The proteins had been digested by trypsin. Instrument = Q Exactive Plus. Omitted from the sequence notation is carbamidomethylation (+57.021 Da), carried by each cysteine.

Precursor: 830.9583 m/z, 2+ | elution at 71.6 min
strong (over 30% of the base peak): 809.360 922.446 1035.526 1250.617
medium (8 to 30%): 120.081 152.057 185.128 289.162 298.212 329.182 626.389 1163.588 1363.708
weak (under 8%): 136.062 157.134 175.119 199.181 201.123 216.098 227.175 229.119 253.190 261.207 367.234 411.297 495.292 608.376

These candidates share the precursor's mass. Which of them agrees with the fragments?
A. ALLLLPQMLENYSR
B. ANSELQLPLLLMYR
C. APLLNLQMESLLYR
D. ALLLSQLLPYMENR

(D)
Matched b and y ion counts: 6 for A, 1 for B, 1 for C and 12 for D.

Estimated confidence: 99%
Ions assigned: 809.36 y6; 1250.62 y10; 922.45 y7; 1035.53 y8; 298.21 b3; 185.13 b2; 1163.59 y9; 1363.71 y11; 329.18 LSQ internal; 626.39 b6; 289.16 y2; 157.13 a2; 608.38 b6-H2O; 411.30 b4; 175.12 y1; 199.18 LL-CO internal; 227.18 LL internal; 216.10 SQ internal; 201.12 LS internal